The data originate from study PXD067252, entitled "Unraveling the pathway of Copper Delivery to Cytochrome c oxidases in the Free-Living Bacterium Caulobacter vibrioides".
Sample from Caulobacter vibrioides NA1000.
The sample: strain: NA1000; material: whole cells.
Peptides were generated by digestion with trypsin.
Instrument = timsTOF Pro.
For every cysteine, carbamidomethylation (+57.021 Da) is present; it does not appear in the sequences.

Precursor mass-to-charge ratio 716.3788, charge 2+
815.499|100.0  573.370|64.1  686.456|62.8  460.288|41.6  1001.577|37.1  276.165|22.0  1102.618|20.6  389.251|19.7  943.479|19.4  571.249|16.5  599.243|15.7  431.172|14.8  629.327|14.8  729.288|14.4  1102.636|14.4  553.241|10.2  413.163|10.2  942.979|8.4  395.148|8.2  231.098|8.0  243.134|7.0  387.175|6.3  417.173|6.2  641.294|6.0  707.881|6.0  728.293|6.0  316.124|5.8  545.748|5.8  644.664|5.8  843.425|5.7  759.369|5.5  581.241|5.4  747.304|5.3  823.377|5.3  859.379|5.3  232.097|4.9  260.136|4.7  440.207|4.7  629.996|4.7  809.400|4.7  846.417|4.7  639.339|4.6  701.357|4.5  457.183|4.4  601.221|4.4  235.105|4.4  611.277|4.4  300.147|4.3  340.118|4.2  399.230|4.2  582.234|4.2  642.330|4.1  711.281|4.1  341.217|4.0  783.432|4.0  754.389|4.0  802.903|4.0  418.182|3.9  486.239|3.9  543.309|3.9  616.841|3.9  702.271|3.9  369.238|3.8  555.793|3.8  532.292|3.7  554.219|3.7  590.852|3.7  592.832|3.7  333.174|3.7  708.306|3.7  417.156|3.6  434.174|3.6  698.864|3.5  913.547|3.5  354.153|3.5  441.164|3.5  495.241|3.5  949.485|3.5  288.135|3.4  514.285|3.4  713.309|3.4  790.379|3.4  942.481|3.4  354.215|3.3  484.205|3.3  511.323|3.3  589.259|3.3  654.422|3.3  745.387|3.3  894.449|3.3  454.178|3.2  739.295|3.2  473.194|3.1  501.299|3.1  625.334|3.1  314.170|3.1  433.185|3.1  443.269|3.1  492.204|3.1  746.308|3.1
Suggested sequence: EAETWELLALTR
Confidence in the match: near certain, 99%
Other candidates: none found
Mods: none
Theoretical neutral mass: 1430.7405 Da
Precursor mass error: +1.7 ppm
Explained intensity: 53%
Cleavages seen: 8 of 11
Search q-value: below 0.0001
Protein match: Bifunctional glutamine synthetase adenylyltransferase/adenylyl-removing enzyme (glnE, Q9A4S7)
Organism: Caulobacter vibrioides
Observed mass: 1430.743 Da
Order taken from the database: E1-E3, T11-R12
Assigned peaks:
y7	815.499
y5	573.370
y6	686.456
y4	460.288
y8	1001.577
y2	276.165
y9	1102.618
y3	389.251
b5-H2O	599.243
b4	431.172
b4-H2O	413.163
int ET	231.098
int EL	243.134
b6-H2O	728.293
b7	859.379
y9-NH3 2+	543.309
int TW	288.135
y8 2+	501.299
y4-NH3	443.269
b6	746.308